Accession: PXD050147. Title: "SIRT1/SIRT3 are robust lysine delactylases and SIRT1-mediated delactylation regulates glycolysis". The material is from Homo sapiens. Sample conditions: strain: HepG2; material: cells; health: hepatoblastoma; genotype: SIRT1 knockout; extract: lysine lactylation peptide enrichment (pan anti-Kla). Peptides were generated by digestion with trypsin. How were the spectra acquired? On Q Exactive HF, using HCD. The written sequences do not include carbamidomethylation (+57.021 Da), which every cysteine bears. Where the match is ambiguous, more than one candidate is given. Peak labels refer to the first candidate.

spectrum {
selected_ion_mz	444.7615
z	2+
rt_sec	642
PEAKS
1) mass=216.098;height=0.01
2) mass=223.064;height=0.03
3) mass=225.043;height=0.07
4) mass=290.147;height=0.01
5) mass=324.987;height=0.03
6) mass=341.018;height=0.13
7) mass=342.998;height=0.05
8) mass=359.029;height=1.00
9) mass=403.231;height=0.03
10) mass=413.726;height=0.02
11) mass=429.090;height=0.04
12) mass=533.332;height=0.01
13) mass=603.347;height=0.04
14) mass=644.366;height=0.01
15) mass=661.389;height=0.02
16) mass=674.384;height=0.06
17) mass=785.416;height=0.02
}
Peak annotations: 533.332 -> y4 | 661.389 -> y5 +Q | 644.366 -> y5-NH3
Peptide candidates:
1) GAVQK(lac)VSK [0.25]
2) GAVQKVSK(lac) [0.15]
Positional isomers that this scan does not fully resolve.
Measured neutral mass: 887.508 Da